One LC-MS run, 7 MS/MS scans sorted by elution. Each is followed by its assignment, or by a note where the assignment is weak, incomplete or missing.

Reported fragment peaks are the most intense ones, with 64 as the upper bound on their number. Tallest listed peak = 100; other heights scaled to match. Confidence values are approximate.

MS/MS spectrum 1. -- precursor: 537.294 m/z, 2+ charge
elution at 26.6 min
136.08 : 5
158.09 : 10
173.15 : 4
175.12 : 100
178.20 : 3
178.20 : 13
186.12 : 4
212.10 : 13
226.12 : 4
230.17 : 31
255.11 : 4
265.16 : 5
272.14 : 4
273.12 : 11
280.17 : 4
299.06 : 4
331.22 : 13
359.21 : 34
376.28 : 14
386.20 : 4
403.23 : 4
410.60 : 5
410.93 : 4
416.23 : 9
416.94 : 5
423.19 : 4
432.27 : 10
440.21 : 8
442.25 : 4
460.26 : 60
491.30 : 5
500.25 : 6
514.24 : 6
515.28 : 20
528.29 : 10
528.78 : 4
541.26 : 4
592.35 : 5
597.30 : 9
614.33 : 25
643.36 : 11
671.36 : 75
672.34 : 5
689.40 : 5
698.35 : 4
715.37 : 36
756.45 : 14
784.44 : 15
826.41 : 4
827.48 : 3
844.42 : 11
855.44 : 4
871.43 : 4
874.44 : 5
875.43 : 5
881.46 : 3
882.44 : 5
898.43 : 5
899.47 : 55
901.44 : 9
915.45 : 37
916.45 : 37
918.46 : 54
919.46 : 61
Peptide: [TMT6plex]-ETPNLDR
Chance of being right: 98%
Formula: C42[13C]4H77N12[15N]O16 | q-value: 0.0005 | Source protein: N-acetylgalactosamine-6-sulfatase (Galns, Q571E4)
Assignments:
158.09 y1-NH3
175.12 y1
212.10 int. PN
230.17 cleaved tag
272.14 y2-H2O
273.12 y2-NH3
331.22 a1
359.21 b1
386.20 y3-NH3
403.23 y3
432.27 a2
440.21 int. PNLD
442.25 b2-H2O
460.26 b2
500.25 y4-NH3
528.29 precursor-H2O^2
528.78 precursor-NH3^2
597.30 y5-NH3
614.33 y5
643.36 a4
671.36 b4
698.35 y6-NH3
715.37 y6
756.45 a5
784.44 b5
881.46 b6-H2O
882.44 b6-NH3
899.47 b6

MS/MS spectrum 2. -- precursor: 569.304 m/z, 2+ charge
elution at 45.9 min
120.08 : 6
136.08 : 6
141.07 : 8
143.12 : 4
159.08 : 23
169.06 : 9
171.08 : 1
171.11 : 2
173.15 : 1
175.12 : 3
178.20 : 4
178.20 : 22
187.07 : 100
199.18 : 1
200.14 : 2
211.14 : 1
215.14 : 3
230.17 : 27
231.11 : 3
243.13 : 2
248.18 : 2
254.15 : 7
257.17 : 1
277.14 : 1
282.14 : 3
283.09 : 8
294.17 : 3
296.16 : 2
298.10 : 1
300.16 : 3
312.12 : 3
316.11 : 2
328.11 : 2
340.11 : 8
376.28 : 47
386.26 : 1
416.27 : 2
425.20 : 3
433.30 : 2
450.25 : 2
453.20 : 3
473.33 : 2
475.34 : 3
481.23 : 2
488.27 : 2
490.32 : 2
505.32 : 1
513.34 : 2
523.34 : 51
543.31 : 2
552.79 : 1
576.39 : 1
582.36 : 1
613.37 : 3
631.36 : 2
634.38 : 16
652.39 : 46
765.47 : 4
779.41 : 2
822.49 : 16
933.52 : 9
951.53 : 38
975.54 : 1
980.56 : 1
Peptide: no peptide assigned

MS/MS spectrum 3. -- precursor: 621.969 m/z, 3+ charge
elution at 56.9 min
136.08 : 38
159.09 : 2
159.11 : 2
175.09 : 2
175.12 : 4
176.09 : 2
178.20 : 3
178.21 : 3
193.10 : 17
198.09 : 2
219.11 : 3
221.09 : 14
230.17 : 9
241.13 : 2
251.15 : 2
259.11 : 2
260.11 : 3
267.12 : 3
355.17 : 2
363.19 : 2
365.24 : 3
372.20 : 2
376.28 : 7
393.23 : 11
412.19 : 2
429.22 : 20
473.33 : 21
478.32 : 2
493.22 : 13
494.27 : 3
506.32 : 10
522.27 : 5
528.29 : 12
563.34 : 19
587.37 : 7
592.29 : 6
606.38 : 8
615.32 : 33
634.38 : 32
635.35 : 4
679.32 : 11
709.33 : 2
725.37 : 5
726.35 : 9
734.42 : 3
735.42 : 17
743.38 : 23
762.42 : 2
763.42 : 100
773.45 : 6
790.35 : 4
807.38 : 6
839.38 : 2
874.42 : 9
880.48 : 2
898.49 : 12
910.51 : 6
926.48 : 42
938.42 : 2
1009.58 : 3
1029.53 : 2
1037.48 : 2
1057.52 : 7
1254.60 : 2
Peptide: [TMT6plex]-YLGAEYMQSVGNM[Oxidation]R
Chance of being right: 99%
Formula: C77[13C]4H127N20[15N]O25S2 | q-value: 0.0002 | Source protein: Serotransferrin (Tf, Q921I1)
Assignments:
136.08 immonium Y
175.12 y1
230.17 cleaved tag
260.11 int. MQ
365.24 a1
372.20 y3-CH4SO
393.23 b1
429.22 y4-CH4SO
478.32 a2
493.22 y4
506.32 b2
528.29 y5-CH4SO
563.34 b3
592.29 y5
606.38 a4
615.32 y6-CH4SO
634.38 b4
679.32 y6
735.42 a5
743.38 y7-CH4SO
763.42 b5
790.35 y7-NH3
807.38 y7
874.42 y8-CH4SO
898.49 a6
926.48 b6
938.42 y8
1029.53 a7
1037.48 y9-CH4SO
1057.52 b7
1254.60 b9-H2O

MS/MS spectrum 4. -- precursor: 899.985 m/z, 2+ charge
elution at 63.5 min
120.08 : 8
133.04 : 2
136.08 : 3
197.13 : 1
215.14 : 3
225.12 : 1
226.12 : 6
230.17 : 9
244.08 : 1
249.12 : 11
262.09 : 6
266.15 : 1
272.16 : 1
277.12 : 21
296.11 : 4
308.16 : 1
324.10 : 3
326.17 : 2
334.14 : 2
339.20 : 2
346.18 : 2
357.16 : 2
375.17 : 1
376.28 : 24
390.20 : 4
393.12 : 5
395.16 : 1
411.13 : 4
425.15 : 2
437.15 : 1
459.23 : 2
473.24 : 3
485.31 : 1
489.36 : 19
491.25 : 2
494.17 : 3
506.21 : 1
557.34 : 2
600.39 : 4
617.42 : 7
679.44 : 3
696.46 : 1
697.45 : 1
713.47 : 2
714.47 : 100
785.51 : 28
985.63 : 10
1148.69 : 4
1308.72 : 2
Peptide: [Acetyl]-SLFTC[Carbamidomethyl]WLLSTTAK[TMT6plex]
Chance of being right: 70%
Assignments:
120.08 immonium F
133.04 immonium C(cam)
215.14 a2
225.12 b2-H2O
230.17 cleaved tag
376.28 y1
390.20 b3
473.24 b4-H2O
491.25 b4
1148.69 y8
1308.72 y9

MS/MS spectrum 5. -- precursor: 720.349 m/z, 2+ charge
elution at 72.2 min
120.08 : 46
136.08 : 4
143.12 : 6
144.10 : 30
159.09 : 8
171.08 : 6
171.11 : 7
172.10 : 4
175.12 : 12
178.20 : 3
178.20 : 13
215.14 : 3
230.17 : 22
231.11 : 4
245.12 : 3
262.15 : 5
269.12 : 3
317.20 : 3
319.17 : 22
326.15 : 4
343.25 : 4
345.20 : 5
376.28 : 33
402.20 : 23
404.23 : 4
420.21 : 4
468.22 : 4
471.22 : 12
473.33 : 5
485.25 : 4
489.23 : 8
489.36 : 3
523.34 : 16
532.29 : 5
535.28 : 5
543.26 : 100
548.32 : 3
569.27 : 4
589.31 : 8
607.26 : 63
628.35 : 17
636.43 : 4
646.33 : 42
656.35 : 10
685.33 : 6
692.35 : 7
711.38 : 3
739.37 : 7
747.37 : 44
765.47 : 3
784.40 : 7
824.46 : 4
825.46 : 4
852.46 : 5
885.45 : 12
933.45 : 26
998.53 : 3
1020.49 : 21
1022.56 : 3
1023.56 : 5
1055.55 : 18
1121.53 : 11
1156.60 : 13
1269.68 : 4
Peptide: no peptide assigned

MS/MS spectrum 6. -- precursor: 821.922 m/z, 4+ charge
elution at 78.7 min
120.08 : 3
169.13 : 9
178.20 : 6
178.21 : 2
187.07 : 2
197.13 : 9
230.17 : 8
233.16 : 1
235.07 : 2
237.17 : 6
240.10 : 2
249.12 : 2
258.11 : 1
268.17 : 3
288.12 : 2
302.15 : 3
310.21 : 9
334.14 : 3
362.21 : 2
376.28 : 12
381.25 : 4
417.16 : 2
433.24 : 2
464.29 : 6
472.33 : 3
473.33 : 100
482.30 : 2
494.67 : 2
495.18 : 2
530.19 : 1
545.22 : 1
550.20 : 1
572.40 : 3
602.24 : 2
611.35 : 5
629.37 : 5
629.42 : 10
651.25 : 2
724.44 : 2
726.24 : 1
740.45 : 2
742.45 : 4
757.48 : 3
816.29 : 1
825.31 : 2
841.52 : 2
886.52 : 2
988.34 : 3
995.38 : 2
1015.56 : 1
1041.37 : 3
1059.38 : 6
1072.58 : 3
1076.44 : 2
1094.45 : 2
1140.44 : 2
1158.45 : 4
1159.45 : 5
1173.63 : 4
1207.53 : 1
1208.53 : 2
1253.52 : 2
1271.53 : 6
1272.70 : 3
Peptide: not identified

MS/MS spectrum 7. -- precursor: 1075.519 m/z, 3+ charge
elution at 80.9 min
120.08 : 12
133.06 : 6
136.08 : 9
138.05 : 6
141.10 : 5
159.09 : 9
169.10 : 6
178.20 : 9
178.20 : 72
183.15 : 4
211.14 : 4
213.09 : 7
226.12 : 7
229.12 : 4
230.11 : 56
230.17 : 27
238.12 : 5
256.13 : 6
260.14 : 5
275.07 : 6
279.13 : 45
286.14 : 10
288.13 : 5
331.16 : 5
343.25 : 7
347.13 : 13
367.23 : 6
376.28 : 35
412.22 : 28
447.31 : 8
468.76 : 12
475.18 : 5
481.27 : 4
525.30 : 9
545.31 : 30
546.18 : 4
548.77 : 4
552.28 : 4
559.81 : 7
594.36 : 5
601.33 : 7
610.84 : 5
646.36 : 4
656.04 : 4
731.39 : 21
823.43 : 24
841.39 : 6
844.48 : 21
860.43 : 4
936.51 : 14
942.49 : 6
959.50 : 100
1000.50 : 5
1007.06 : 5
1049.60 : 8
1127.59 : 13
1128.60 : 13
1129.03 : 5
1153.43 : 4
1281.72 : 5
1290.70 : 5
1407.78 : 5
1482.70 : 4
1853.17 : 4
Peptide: unidentified

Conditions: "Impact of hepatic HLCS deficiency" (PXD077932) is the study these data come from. Material from Mus musculus was analysed. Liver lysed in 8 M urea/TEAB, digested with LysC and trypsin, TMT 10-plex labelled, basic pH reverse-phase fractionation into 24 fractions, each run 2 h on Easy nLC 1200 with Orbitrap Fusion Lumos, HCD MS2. Sample details: run type: fraction series; material: liver; genotype: Hlcs floxed; time: 24 h fasted; tmt mix: eGFP-injected control and iCre-injected Hlcs liver knockout; fraction: 4. Cleavage enzyme: trypsin. Instrument: Orbitrap Fusion Lumos; fragmentation: HCD.